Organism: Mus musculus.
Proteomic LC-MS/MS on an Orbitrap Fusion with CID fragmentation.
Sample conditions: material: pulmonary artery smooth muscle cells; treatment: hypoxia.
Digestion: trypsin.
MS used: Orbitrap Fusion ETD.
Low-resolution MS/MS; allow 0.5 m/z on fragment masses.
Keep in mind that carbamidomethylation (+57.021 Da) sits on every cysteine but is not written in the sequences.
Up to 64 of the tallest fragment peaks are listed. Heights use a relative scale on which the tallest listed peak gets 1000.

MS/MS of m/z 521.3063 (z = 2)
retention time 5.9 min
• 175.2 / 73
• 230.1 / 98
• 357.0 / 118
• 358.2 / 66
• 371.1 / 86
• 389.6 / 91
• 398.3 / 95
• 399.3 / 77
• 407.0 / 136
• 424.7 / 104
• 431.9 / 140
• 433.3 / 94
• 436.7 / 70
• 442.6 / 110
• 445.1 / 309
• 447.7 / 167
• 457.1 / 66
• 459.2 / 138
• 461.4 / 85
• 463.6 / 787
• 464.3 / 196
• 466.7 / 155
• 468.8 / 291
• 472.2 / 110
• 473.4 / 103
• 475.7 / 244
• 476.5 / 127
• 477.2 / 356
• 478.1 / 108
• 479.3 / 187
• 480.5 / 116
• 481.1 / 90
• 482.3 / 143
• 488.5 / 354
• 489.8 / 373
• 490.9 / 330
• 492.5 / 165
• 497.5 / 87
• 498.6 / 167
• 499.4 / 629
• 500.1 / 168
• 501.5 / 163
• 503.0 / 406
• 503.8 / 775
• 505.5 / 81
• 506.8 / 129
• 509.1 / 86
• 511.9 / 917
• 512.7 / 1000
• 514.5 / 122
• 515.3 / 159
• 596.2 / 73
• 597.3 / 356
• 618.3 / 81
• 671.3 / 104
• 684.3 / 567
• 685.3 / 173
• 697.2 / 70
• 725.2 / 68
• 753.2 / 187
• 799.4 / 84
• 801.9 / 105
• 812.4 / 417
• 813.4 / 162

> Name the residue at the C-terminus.
It is arginine (R).

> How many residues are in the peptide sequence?
Residues: 9.

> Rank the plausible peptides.
TKKSPEPVR
How sure: 0.99
Other contenders: nothing close

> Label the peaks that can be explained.
y1 at 175.2, b2 at 230.1, b3 at 358.2, y3 at 371.1, b4 at 445.1, y4 at 500.1, p-H2O++ at 512.7, y5 at 597.3, b6 at 671.3, y6 at 684.3, y6 13C at 685.3, y7 at 812.4, y7 13C at 813.4